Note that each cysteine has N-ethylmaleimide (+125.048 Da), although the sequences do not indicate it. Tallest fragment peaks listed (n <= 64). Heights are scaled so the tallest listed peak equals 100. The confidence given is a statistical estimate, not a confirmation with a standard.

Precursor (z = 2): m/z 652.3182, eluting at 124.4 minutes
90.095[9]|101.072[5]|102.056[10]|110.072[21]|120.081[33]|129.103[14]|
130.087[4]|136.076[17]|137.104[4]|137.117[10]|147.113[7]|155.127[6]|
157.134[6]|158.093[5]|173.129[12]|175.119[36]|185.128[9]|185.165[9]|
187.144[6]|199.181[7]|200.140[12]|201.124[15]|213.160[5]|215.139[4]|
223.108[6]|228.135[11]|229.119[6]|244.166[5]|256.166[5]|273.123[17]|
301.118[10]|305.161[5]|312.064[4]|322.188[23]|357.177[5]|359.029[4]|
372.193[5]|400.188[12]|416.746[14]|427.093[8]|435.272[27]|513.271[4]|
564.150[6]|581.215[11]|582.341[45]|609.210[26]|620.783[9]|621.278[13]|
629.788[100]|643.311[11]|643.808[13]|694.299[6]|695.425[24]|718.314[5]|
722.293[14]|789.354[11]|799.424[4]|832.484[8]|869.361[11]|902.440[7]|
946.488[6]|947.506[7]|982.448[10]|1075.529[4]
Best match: CQDHLFLFR (prob. 0.99)
Chemical formula: C60H86N16O15S
Monoisotopic mass: 1302.6179 Da
Mass error: +3.0 ppm
Matched intensity: 45%
Cleavages seen: 7 of 8
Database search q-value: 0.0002
Protein's organism: Drosophila melanogaster
Stretches of unproven order: C1-Q2
Fragment annotation:
imm Q: 101.072
imm H: 110.072
imm F: 120.081
y(1)-NH3: 158.093
y(1): 175.119
y(2)-NH3: 305.161
y(2): 322.188
y(6)(2+): 416.746
y(3): 435.272
a(4): 581.215
y(4): 582.341
b(4): 609.210
p-H2O(2+): 643.311
p-NH3(2+): 643.808
a(5): 694.299
y(5): 695.425
b(5): 722.293
y(6): 832.484
b(6): 869.361
y(7): 947.506
b(7): 982.448

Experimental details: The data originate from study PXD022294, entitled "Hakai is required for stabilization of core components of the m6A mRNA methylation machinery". The sample material stems from Drosophila melanogaster. S2R+ cells depleted by dsRNA over 6 days, MG132 for 6 h before RIPA lysis; SILAC heavy/light lysates mixed 1:1, in-gel trypsin digestion, C18 StageTips; LC-MS/MS on Q Exactive Plus, MaxQuant quantification. Sample conditions: strain: S2R+; material: cells; silac mix: Hakai knockdown (heavy) vs lacZ control knockdown (light), forward. The proteins had been digested by trypsin. For these measurements the instrument was Q Exactive Plus and fragmentation was done by HCD.